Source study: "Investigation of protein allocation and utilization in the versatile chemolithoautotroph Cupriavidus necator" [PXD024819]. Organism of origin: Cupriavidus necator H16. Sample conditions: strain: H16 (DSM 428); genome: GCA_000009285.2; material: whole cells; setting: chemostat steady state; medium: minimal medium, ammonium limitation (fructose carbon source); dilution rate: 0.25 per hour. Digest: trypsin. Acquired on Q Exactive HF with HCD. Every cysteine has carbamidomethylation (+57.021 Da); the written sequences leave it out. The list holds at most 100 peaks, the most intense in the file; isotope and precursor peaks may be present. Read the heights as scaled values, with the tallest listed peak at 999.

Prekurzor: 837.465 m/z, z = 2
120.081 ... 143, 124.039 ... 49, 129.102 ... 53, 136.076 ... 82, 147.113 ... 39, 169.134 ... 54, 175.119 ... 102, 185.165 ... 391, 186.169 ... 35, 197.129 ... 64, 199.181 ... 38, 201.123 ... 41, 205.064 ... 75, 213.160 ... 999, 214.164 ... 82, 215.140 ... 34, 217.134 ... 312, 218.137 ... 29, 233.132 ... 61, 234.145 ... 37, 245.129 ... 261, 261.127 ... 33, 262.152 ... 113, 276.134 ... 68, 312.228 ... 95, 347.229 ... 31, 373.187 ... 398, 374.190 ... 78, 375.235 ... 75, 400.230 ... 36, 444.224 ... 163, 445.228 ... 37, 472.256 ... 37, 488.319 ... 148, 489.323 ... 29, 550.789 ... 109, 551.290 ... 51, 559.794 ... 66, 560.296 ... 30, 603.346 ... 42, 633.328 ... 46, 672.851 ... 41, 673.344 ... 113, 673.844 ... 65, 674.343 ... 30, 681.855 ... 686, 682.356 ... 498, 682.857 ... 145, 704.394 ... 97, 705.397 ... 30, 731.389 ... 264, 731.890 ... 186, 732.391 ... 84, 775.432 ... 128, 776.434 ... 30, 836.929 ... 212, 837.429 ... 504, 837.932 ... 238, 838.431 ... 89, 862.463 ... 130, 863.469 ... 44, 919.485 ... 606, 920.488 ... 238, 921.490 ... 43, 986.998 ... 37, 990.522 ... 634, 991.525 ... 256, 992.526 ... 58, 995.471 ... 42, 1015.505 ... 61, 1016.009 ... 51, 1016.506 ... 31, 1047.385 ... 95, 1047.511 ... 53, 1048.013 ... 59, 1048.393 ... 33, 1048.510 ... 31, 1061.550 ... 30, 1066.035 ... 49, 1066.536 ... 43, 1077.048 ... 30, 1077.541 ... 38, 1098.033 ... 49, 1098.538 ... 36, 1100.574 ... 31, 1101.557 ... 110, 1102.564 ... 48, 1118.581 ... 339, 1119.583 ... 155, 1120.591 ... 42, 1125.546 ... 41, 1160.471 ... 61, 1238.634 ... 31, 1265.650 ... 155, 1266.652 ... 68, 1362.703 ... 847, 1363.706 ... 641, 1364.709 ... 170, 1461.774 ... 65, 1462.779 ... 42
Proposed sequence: IVVPFQAGSATDLISR
Match confidence: 99%
Modified residues: none | Elemental formula: C75H124N20O23 | Monoisotopic mass: 1672.9148 Da | Bonds covered: 14 of 15 | Protein: Probable extra-cytoplasmic solute receptor (H16_B0983, Q0K2K0) | Species: Cupriavidus necator | Measured neutral mass: 1672.915 Da
Ion assignments:
175.119 y1+ +R
262.152 y2+ +S
375.235 y3+ +I
488.319 y4+ +L
603.346 y5+ +D
704.394 y6+ +T
775.432 y7+ +A
862.463 y8+ +S
919.485 y9+ +G
990.522 y10+ +A
1118.581 y11+ +Q
559.794 y11++
1265.650 y12+ +F
633.328 y12++
1362.703 y13+ +P
681.855 y13++
1461.774 y14+ +V
731.389 y14++
213.160 b2+ +IV
312.228 b3+ +V
1100.574 y11-H2O+
1101.557 y11-NH3+
550.789 y11-H2O++
672.851 y13-H2O++
673.344 y13-NH3++
185.165 a2+
169.134 int. VP-CO
197.129 int. VP
201.123 int. IS
217.134 int. PF-CO
245.129 int. PF
276.134 int. FQ
373.187 int. PFQ
444.224 int. PFQA
472.256 int. VPFQ
120.081 imm. F
186.169 a2+ 13C
214.164 b2+ 13C
218.137 int. PF-CO 13C
374.190 int. PFQ 13C
445.228 int. PFQA 13C
489.323 y4+ 13C
551.290 y11-H2O++ 13C
560.296 y11++ 13C
673.844 y13-NH3++ 13C
674.343 y13-NH3++ 13C2
682.356 y13++ 13C
682.857 y13++ 13C2
705.397 y6+ 13C
731.890 y14++ 13C
732.391 y14++ 13C2
776.434 y7+ 13C
863.469 y8+ 13C
920.488 y9+ 13C
921.490 y9+ 13C2
991.525 y10+ 13C
992.526 y10+ 13C2
1102.564 y11-NH3+ 13C
1119.583 y11+ 13C
1120.591 y11+ 13C2
1266.652 y12+ 13C
1363.706 y13+ 13C
1364.709 y13+ 13C2
1462.779 y14+ 13C